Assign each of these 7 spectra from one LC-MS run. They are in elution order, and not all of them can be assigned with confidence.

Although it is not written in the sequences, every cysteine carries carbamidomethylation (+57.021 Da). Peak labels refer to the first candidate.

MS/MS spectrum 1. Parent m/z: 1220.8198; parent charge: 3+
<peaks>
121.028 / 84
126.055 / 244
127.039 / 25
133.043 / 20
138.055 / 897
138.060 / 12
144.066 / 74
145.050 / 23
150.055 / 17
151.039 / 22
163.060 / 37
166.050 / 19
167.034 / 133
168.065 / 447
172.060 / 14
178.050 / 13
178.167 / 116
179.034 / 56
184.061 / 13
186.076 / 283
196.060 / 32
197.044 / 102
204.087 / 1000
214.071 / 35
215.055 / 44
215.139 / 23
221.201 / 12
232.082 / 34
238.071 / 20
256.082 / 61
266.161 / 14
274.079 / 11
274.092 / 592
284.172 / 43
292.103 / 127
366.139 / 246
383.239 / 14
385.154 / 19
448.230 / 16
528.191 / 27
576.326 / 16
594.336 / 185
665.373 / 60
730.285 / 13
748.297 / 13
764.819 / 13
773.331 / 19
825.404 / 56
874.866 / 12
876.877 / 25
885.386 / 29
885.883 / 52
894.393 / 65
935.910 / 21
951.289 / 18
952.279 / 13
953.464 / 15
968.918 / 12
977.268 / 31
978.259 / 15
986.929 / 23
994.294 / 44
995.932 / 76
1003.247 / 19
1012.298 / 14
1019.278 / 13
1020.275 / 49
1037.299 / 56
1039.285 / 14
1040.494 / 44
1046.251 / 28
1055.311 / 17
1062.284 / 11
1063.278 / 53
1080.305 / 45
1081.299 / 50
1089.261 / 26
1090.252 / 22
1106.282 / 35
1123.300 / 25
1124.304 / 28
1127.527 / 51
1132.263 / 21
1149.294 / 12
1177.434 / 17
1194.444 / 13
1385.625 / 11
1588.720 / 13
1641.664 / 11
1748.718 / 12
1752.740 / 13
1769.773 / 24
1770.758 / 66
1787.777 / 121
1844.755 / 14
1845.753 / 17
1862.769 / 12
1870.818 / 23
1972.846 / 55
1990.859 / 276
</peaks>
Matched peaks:
* 284.172 = y2 +HK
* 383.239 = y3 +V
* 594.336 = y5 +PN
* 665.373 = y6 +A
* 825.404 = y7 +C
* 953.464 = y8 +Q
* 1040.494 = y9 +S
* 1127.527 = y10 +S
* 1385.625 = y13 +SGN
* 773.331 = y14^2 +C
* 748.297 = b7
* 1194.444 = b11
* 1641.664 = b15
* 266.161 = y2-H2O
* 764.819 = y14-NH3^2
* 385.154 = b3-H2O
* 730.285 = b7-H2O
* 1177.434 = b11-NH3
* 215.139 = a2
* 138.055 = oxonium HexNAc fragment
* 144.066 = oxonium HexNAc fragment
* 168.065 = oxonium HexNAc-2H2O
* 186.076 = oxonium HexNAc-H2O
* 204.087 = oxonium HexNAc
* 274.092 = oxonium NeuAc-H2O
* 292.103 = oxonium NeuAc
* 366.139 = oxonium HexHexNAc
* 528.191 = oxonium Hex2HexNAc
* 894.393 = Y0^2
* 995.932 = Y1^2
* 1787.777 = Y0
* 1990.859 = Y1
* 448.230 = PNVH internal
* 133.043 = Imm-C(cam)
Rank 1: EICSGN(HexNAc3Hex6NeuAc1)SSQCAPNVHK (strong, 90%)
Calculated monoisotopic mass: 3659.4231 Da; Precursor mass error: +3.9 ppm; Bond coverage: 11 of 15; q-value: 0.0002; Protein's organism: Mus musculus

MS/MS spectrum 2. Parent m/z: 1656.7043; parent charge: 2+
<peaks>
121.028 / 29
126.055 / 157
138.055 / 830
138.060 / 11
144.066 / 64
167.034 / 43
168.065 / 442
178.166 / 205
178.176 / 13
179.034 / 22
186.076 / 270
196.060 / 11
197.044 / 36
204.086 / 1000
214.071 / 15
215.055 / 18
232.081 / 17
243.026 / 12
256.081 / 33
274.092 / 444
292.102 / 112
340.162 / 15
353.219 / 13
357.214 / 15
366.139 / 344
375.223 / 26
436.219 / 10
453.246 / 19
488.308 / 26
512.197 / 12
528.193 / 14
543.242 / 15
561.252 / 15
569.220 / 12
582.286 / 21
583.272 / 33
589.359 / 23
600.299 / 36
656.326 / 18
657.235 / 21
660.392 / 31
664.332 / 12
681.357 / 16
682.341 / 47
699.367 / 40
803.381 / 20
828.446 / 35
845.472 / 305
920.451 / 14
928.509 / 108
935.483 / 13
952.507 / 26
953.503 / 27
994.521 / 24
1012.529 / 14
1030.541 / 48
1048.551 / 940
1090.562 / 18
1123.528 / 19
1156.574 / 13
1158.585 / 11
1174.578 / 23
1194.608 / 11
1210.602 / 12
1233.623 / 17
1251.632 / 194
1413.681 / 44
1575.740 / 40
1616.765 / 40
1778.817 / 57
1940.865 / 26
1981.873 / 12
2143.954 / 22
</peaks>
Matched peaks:
* 375.223 = y3 +EVK
* 488.308 = y4 +I
* 589.359 = y5 +T
* 660.392 = y6 +A
* 600.299 = b6
* 699.367 = b7 +V
* 357.214 = y3-H2O
* 340.162 = b4-H2O
* 453.246 = b5-H2O
* 582.286 = b6-H2O
* 583.272 = b6-NH3
* 681.357 = b7-H2O
* 682.341 = b7-NH3
* 138.055 = oxonium HexNAc fragment
* 144.066 = oxonium HexNAc fragment
* 168.065 = oxonium HexNAc-2H2O
* 186.076 = oxonium HexNAc-H2O
* 204.086 = oxonium HexNAc
* 366.139 = oxonium HexHexNAc
* 512.197 = oxonium HexHexNAcFuc
* 528.193 = oxonium Hex2HexNAc
* 845.472 = Y0
* 1048.551 = Y1
* 1194.608 = Y1+Fuc
* 1251.632 = Y2
* 1413.681 = Y3
* 1575.740 = Y4
Rank 1: ANATIEVK carrying about 2467 Da of N-glycan of unsettled composition (strong, 90%)

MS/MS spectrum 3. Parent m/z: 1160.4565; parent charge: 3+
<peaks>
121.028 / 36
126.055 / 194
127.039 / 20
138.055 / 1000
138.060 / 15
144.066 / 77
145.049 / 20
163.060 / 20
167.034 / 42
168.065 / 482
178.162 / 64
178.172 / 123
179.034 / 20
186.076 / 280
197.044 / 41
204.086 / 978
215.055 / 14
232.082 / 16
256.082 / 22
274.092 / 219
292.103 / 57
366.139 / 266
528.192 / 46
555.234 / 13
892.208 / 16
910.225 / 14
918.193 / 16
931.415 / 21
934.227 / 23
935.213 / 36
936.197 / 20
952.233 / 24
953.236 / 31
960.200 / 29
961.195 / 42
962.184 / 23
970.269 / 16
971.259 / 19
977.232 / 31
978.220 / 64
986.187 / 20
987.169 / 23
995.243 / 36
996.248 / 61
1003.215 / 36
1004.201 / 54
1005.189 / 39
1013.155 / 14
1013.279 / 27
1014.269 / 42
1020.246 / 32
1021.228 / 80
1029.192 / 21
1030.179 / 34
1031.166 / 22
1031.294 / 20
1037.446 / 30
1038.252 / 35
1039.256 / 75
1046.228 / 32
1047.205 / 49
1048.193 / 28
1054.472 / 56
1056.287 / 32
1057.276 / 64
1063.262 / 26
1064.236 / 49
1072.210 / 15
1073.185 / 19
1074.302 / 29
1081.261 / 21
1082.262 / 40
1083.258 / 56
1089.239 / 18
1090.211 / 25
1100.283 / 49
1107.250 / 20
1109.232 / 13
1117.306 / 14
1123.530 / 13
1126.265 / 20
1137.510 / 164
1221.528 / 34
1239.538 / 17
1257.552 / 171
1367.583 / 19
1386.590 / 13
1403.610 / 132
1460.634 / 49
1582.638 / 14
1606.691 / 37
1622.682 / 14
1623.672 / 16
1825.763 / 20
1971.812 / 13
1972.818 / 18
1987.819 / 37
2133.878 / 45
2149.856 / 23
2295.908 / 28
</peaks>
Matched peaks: none made
Rank 1: no confident match

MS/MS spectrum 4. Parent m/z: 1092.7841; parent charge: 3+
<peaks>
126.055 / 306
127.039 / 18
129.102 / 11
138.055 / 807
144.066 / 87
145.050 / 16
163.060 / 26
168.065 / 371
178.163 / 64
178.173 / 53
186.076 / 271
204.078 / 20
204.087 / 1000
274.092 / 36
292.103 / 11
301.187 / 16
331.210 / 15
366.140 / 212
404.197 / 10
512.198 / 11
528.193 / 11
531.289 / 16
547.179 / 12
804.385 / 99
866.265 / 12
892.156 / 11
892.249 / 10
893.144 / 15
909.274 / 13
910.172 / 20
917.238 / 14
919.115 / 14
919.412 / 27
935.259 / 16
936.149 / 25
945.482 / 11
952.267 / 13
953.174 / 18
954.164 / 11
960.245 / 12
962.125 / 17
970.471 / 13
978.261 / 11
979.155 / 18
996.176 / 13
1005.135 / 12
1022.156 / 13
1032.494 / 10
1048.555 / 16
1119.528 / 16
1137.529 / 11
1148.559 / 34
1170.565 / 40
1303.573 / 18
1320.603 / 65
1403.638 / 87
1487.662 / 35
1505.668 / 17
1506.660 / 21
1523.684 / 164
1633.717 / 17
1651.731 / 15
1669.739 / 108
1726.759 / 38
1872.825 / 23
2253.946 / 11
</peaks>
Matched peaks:
* 331.210 = y3 +VGR
* 531.289 = y5 +AE
* 804.385 = y8 +SGE
* 919.412 = y9 +D
* 1032.494 = y10 +I
* 1119.528 = y11 +S
* 138.055 = oxonium HexNAc fragment
* 144.066 = oxonium HexNAc fragment
* 168.065 = oxonium HexNAc-2H2O
* 186.076 = oxonium HexNAc-H2O
* 204.087 = oxonium HexNAc
* 366.140 = oxonium HexHexNAc
* 512.198 = oxonium HexHexNAcFuc
* 528.193 = oxonium Hex2HexNAc
* 1320.603 = Y0
* 1523.684 = Y1
* 1669.739 = Y1+Fuc
* 1726.759 = Y2
* 1872.825 = Y2+Fuc
Rank 1: NSSIDSGEAEVGR with an N-glycan of about 1956 Da, composition not settled (strong, 90%)

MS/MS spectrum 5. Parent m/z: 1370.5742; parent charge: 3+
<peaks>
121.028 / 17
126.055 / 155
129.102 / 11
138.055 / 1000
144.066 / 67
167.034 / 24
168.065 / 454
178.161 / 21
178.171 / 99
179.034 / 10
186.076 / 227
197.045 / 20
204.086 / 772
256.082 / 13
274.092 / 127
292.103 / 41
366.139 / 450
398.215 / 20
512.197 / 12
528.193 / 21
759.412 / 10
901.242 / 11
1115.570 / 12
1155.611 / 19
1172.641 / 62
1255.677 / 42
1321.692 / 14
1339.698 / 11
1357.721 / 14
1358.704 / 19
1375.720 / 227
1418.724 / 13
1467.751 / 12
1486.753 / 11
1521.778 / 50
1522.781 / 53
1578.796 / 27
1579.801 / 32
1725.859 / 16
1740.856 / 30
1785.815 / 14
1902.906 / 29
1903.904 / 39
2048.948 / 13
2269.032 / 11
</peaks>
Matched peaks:
* 398.215 = y3 +HNK
* 759.412 = y6 +TFL
* 129.102 = y1-H2O
* 138.055 = oxonium HexNAc fragment
* 144.066 = oxonium HexNAc fragment
* 168.065 = oxonium HexNAc-2H2O
* 186.076 = oxonium HexNAc-H2O
* 204.086 = oxonium HexNAc
* 274.092 = oxonium NeuAc-H2O
* 292.103 = oxonium NeuAc
* 366.139 = oxonium HexHexNAc
* 512.197 = oxonium HexHexNAcFuc
* 528.193 = oxonium Hex2HexNAc
* 1172.641 = Y0
* 1375.720 = Y1
* 1521.778 = Y1+Fuc
* 1578.796 = Y2
* 1740.856 = Y3
* 1902.906 = Y4
* 1522.781 = Y1+Fuc+i
* 1579.801 = Y2+i
* 1903.904 = Y4+i
Rank 1: LVNSTFLHNK, glycosylated (about 2936 Da of glycan, composition uncertain), taking the precursor as the M+1 isotope peak (strong, 90%)

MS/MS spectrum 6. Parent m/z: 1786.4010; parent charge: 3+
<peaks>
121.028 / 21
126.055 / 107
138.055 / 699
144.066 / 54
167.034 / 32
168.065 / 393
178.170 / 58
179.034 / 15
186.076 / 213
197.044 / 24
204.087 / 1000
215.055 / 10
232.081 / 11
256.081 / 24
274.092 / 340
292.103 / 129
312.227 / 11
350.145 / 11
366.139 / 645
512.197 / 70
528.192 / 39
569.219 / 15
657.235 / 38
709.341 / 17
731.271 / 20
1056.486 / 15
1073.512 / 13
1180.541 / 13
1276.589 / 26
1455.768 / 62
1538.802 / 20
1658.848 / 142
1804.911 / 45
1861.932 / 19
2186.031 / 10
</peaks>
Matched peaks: none made
Rank 1: none found

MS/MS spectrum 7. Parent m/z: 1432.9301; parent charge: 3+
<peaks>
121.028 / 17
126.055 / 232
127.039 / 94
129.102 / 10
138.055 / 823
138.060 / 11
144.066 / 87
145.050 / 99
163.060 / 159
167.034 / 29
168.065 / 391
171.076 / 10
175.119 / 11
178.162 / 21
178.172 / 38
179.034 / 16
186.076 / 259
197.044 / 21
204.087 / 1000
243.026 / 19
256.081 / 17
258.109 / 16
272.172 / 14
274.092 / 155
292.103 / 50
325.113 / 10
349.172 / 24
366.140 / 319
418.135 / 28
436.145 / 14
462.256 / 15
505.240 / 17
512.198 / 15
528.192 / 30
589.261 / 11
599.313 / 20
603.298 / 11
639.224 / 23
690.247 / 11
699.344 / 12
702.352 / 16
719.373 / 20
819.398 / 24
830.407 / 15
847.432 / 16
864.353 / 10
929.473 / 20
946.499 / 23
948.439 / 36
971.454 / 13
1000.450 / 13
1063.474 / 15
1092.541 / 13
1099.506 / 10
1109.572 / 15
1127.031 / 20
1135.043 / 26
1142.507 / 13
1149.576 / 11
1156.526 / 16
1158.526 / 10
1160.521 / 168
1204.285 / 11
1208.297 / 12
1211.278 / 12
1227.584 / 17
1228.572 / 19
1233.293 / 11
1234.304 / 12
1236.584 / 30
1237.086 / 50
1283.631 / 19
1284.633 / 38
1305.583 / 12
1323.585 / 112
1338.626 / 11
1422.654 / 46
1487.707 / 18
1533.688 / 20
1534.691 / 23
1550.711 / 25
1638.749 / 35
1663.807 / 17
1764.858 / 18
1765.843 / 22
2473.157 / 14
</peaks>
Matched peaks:
* 349.172 = y3 +SDK
* 462.256 = y4 +I
* 599.313 = y5 +H
* 819.398 = y7 +GY
* 948.439 = y8 +E
* 1063.474 = y9 +D
* 1160.521 = y10 +P
* 1323.585 = y11 +Y
* 1422.654 = y12 +V
* 1550.711 = y13 +Q
* 1663.807 = y14 +L
* 1764.858 = y15 +T
* 505.240 = b5
* 719.373 = b7 +TL
* 847.432 = b8 +Q
* 946.499 = b9 +V
* 1109.572 = b10 +Y
* 129.102 = y1-H2O
* 1142.507 = y10-H2O
* 1305.583 = y11-H2O
* 1533.688 = y13-NH3
* 589.261 = b6-NH3
* 702.352 = b7-NH3
* 830.407 = b8-NH3
* 929.473 = b9-NH3
* 1092.541 = b10-NH3
* 138.055 = oxonium HexNAc fragment
* 144.066 = oxonium HexNAc fragment
* 168.065 = oxonium HexNAc-2H2O
* 186.076 = oxonium HexNAc-H2O
* 204.087 = oxonium HexNAc
* 366.140 = oxonium HexHexNAc
* 528.192 = oxonium Hex2HexNAc
* 1000.450 = Y4^3
* 1135.043 = Y0^2
* 1236.584 = Y1^2
* 1237.086 = Y1^2+i
* 1534.691 = y13-NH3+i
Rank 1: AGVNYTLQVYPDEGYHISDK plus an N-glycan near 2027 Da; its composition is open, taking the precursor as the M+1 isotope peak (strong, 90%)

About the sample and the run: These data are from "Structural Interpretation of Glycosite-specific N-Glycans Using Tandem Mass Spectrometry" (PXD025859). Sample conditions: organism: Mus musculus; material: brain; treatment: untreated; extract: C18 desalting, MAX then HILIC glycopeptide enrichment. Protease used: trypsin. The instrument was Orbitrap Fusion Lumos, and the fragmentation method was HCD.